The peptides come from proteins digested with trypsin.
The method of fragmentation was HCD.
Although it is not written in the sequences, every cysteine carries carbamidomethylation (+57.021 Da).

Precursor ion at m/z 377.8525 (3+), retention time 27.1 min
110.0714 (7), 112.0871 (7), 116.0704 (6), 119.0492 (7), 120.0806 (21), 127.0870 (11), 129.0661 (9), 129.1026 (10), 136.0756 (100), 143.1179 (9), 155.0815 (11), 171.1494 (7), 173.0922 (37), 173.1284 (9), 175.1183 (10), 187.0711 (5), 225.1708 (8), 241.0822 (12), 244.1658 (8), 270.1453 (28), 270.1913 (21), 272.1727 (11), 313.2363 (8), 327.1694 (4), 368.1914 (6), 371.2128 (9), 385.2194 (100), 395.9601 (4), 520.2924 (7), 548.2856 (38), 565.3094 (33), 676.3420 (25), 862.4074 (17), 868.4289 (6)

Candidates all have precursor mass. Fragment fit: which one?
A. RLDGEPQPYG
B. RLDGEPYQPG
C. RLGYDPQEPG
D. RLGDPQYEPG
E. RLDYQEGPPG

E fits best. Matching b and y ions: 2 for A, 3 for B, 2 for C, 3 for D and 8 for E.

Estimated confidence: secure
Peak assignments:
- 173.0922: y2 +PG
- 270.1453: y3 +P
- 327.1694: y4 +G
- 270.1913: b2 +RL
- 385.2194: b3 +D
- 548.2856: b4 +Y
- 676.3420: b5 +Q
- 862.4074: b7 +EG
- 155.0815: y2-H2O
- 127.0870: b2-NH3++
- 368.1914: b3-NH3
- 520.2924: a4
- 187.0711: internal-EG
- 112.0871: R-NH3 immonium
- 136.0756: Y immonium